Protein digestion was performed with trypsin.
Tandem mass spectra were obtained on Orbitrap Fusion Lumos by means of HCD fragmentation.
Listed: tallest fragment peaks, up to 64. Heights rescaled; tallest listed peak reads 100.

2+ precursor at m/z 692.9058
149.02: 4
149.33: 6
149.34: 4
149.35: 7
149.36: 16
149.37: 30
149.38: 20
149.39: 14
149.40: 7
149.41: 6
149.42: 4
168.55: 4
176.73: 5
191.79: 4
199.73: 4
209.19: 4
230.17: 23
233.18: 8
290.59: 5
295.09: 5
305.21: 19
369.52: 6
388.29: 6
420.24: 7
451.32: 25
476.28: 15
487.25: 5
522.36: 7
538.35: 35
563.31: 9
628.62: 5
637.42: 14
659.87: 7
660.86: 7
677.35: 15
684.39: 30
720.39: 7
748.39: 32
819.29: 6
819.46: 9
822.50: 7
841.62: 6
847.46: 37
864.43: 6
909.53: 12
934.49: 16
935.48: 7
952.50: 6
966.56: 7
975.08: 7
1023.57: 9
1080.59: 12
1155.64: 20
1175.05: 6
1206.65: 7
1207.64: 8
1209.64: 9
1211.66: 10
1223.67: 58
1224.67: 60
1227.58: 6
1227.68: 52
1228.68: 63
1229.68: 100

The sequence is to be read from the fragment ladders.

The neutral mass of the precursor (m/z 692.9058, 2+) is 1383.797 Da.

The y ladder begins at 19.018 (water plus a proton) and is read from the C-terminus:
y1 451.32: +432.30 = K(+304.21)
y2 538.35: +87.03 = S
y3 637.42: +99.07 = V
y5 822.50: +185.08 = maybe A + N, or G + Q; order not shown
y6 909.53: +87.03 = S
y7 1023.57: +114.04 = N
The whole peptide (MH+) lies 361.23 above the last y ion, matching G with the terminal +304.21

With a proton (1.007) as the starting point, the b ladder from the N-terminus reads:
b2 476.28: +475.27 = maybe G + N, after taking off the terminal +304.21; order not shown
b3 563.31: +87.03 = S
b4 677.35: +114.04 = N
b5 748.39: +71.04 = A
b6 847.46: +99.07 = V
b7 934.49: +87.03 = S
Last b ion to MH+ minus water: 432.30 = K(+304.21)

The peptide (tmtpro)-GNSNAVSK(tmtpro) is the match, with a theoretical mass of 1383.797 Da.

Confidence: 99%
Annotation:
305.21 whole tag
451.32 y1
476.28 b2
538.35 y2
563.31 b3
637.42 y3
677.35 b4
684.39 p-NH3^2
720.39 a5
748.39 b5
819.46 a6
822.50 y5
847.46 b6
909.53 y6
934.49 b7
1023.57 y7